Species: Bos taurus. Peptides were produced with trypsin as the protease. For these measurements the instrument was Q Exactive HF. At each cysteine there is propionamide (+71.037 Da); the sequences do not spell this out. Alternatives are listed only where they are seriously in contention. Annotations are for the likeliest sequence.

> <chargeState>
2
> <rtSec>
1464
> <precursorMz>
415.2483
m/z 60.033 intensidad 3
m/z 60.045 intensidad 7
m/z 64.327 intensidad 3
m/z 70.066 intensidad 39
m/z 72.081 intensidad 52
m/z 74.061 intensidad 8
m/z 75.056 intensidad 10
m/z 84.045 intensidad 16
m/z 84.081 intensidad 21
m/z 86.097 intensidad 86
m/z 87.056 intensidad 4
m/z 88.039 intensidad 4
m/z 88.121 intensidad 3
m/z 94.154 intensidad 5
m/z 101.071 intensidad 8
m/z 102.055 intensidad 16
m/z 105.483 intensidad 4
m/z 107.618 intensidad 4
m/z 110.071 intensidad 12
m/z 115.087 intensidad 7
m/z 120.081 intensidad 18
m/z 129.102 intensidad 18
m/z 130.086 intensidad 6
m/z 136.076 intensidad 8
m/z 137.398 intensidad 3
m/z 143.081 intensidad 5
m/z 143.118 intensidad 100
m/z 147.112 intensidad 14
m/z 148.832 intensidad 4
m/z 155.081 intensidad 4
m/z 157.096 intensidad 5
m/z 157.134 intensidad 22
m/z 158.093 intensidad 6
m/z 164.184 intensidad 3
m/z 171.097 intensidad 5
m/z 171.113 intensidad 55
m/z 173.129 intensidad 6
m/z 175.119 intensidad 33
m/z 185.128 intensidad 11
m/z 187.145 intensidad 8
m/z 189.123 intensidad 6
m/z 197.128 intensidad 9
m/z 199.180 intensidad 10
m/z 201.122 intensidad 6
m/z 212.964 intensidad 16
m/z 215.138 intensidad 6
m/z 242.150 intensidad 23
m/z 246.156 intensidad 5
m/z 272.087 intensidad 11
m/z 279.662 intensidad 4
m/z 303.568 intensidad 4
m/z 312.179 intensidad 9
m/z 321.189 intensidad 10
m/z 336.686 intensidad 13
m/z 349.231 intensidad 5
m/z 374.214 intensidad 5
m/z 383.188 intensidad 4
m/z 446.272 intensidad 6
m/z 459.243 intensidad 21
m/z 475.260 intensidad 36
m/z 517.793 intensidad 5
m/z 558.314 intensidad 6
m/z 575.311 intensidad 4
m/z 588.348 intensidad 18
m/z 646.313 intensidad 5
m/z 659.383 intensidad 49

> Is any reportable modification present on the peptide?
None.

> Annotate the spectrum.
y1 175.119, y2 246.156, y3 374.214, y4 475.260, y5 588.348, y6 659.383, b2 171.113, b3 242.150, y1-NH3 158.093, y6-H2O 2+ 321.189, a2 143.118, int(IA-CO) 157.134, int(IA) 185.128, int(LT-CO) 187.145, int(LT-H2O) 197.128, int(LT) 215.138, T immonium 74.061, Q-NH3 immonium 84.045, L/I immonium 86.097, Q immonium 101.071

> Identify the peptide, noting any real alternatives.
GIALTQAR - 99%

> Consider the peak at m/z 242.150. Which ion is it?
You are looking at b3 at m/z 242.150, which corresponds to the first 3 residues (GIA), charge 1+.

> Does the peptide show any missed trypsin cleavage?
There are none.

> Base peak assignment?
m/z 143.118 is labelled a2, which refers to the first 2 residues (GI), charge 1+, minus CO.

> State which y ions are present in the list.
y1, y2, y3, y4, y5 and y6.